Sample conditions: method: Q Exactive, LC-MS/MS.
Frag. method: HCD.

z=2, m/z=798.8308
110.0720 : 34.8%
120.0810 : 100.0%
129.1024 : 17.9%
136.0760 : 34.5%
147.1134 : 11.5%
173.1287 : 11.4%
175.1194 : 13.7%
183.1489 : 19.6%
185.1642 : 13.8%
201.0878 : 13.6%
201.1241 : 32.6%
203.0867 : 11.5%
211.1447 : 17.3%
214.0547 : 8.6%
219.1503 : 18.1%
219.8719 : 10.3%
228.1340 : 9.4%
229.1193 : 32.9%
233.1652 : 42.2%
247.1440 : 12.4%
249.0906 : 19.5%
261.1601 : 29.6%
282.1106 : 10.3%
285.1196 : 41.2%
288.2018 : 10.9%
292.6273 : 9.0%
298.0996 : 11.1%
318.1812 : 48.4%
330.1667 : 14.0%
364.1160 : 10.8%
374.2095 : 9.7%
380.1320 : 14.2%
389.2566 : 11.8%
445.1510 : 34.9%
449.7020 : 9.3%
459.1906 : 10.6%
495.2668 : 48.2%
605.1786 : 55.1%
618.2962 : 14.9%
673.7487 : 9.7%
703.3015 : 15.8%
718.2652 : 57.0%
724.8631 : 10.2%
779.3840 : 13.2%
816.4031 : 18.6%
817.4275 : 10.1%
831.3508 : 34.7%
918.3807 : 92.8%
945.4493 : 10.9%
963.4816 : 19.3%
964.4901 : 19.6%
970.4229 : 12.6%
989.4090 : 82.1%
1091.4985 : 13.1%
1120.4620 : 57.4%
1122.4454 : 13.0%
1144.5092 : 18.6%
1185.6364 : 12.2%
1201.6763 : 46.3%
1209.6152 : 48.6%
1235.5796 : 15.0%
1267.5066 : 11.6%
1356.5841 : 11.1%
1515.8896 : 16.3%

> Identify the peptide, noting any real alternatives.
LDTM(ox)MASLLC(cam)C(cam)HE (confidence 0.99)

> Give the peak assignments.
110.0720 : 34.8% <immonium H>
120.0810 : 100.0% <unassigned>
129.1024 : 17.9% <unassigned>
136.0760 : 34.5% <unassigned>
147.1134 : 11.5% <unassigned>
173.1287 : 11.4% <unassigned>
175.1194 : 13.7% <unassigned>
183.1489 : 19.6% <unassigned>
185.1642 : 13.8% <unassigned>
201.0878 : 13.6% <unassigned>
201.1241 : 32.6% <a2>
203.0867 : 11.5% <unassigned>
211.1447 : 17.3% <unassigned>
214.0547 : 8.6% <unassigned>
219.1503 : 18.1% <unassigned>
219.8719 : 10.3% <unassigned>
228.1340 : 9.4% <unassigned>
229.1193 : 32.9% <b2>
233.1652 : 42.2% <unassigned>
247.1440 : 12.4% <unassigned>
249.0906 : 19.5% <unassigned>
261.1601 : 29.6% <unassigned>
282.1106 : 10.3% <unassigned>
285.1196 : 41.2% <y2>
288.2018 : 10.9% <unassigned>
292.6273 : 9.0% <unassigned>
298.0996 : 11.1% <unassigned>
318.1812 : 48.4% <unassigned>
330.1667 : 14.0% <b3>
364.1160 : 10.8% <internal-DTM(ox)>
374.2095 : 9.7% <unassigned>
380.1320 : 14.2% <internal-TM(ox)M>
389.2566 : 11.8% <unassigned>
445.1510 : 34.9% <y3>
449.7020 : 9.3% <unassigned>
459.1906 : 10.6% <b4-H2O>
495.2668 : 48.2% <unassigned>
605.1786 : 55.1% <y4>
618.2962 : 14.9% <unassigned>
673.7487 : 9.7% <unassigned>
703.3015 : 15.8% <unassigned>
718.2652 : 57.0% <y5>
724.8631 : 10.2% <unassigned>
779.3840 : 13.2% <unassigned>
816.4031 : 18.6% <unassigned>
817.4275 : 10.1% <unassigned>
831.3508 : 34.7% <y6>
918.3807 : 92.8% <y7>
945.4493 : 10.9% <unassigned>
963.4816 : 19.3% <unassigned>
964.4901 : 19.6% <unassigned>
970.4229 : 12.6% <unassigned>
989.4090 : 82.1% <unassigned>
1091.4985 : 13.1% <unassigned>
1120.4620 : 57.4% <y9>
1122.4454 : 13.0% <unassigned>
1144.5092 : 18.6% <unassigned>
1185.6364 : 12.2% <unassigned>
1201.6763 : 46.3% <unassigned>
1209.6152 : 48.6% <unassigned>
1235.5796 : 15.0% <unassigned>
1267.5066 : 11.6% <y10>
1356.5841 : 11.1% <unassigned>
1515.8896 : 16.3% <unassigned>

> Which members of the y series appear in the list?
y2, y3, y4, y5, y6, y7, y9 and y10.

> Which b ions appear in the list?
b2 and b3.